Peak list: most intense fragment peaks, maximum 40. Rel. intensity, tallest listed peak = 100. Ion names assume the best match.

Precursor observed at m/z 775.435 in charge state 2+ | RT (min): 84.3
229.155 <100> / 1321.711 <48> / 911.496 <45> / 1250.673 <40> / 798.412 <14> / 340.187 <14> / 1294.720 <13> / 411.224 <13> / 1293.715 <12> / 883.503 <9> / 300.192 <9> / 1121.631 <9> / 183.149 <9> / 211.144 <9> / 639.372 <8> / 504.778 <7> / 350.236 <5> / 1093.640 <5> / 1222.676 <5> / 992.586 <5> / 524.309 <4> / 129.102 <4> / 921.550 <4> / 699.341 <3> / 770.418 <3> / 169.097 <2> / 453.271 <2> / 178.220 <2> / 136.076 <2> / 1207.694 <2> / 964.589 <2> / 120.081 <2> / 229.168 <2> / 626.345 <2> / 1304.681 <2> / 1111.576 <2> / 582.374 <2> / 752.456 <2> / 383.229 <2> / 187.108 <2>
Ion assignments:
ion	m/z
y_2 +PI	229.155
y_3 +A	300.192
y_6 +PIE	639.372
y_7 +L	752.456
b_6	699.341
b_7 +V	798.412
b_8 +L	911.496
b_9(2+) +P	504.778
b_10 +I	1121.631
b_11 +E	1250.673
b_12 +A	1321.711
y_2-H2O	211.144
y_4-H2O	411.224
y_5-H2O	524.309
b_12-NH3	1304.681
a_2	187.108
a_7	770.418
a_8	883.503
a_10	1093.640
a_11	1222.676
a_12	1293.715
int(AP)	169.097
int(PIE)	340.187
int(LPIE)	453.271
a_12 M+1	1294.720
Assignment: DVDNRVVLPIEAPI - 99%
Modifications: none; Matched intensity: 89%; Cleavages seen: 7 of 13; Measured neutral mass: 1548.855 Da; Residues the ladder does not order: D1-V6, P13-I14

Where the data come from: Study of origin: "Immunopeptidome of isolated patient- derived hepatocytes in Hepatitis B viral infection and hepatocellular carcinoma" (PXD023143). The specimen is from Homo sapiens. Conditions of this sample: extract: HLA-I bound peptides (immunoprecipitation). These are peptides measured without any protease digest. Fragment spectra were generated by HCD and measured on Orbitrap Fusion Lumos.